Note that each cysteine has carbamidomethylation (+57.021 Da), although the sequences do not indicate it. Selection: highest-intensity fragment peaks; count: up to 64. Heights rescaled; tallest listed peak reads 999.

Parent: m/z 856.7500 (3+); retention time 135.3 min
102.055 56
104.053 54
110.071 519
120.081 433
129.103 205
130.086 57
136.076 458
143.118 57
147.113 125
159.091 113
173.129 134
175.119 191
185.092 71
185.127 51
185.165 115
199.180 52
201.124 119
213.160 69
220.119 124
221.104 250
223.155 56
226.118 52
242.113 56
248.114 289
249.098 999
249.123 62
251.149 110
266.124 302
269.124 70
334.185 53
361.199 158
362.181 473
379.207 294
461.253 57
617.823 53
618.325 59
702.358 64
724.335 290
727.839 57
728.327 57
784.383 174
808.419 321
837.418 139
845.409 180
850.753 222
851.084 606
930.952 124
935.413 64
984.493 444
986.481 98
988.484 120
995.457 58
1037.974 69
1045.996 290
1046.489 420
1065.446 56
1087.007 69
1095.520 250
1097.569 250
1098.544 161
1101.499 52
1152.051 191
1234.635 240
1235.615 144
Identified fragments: 175.119 = y1 +R; 724.335 = y6; 837.418 = y7 +I; 984.493 = y8 +F; 1097.569 = y9 +L; 1234.635 = y10 +H; 617.823 = y10^2; 808.419 = y14^2; 930.952 = y16^2 +MN; 988.484 = y17^2 +D; 1045.996 = y18^2 +N[Deamidated]; 1095.520 = y19^2 +V; 1152.051 = y20^2 +I; 266.124 = b2 +QH; 379.207 = b3 +I; 1087.007 = y19-NH3^2; 248.114 = b2-H2O; 249.098 = b2-NH3; 361.199 = b3-H2O; 362.181 = b3-NH3; 461.253 = b4-NH3; 935.413 = b8-H2O; 727.839 = b13-NH3^2; 784.383 = b14-NH3^2; 850.753 = parent-H2O^3; 851.084 = parent-NH3^3; 185.165 = IV-CO internal; 213.160 = IV internal; 223.155 = HI-CO internal; 251.149 = HI internal; 269.124 = NPG internal; 104.053 = imm. M; 110.071 = imm. H; 120.081 = imm. F; 136.076 = imm. Y; 618.325 = y10^2 M+1; 1046.489 = y18^2 M+1
Best candidate: QHIVN[Deamidated]DMNPGNLHLFINAYNSR (confidence 0.95)
Modified residues: deamidation on N5 | Formula: C112H170N34O34S | Calculated monoisotopic mass: 2567.2339 Da | Share of listed intensity explained: 78% | Backbone bonds with an ion: 12 of 21 | Protein's organism: Homo sapiens | Observed mass: 2567.228 Da

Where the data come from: The specimen is from Homo sapiens. Recorded for this sample: material: prostate tissue, formalin-fixed paraffin-embedded; method: Super-SILAC spike-in standard, SAX fractionation, Q Exactive; extract: whole cell protein extract, FASP digest. The digest was prepared with trypsin. Tandem mass spectra were obtained by HCD.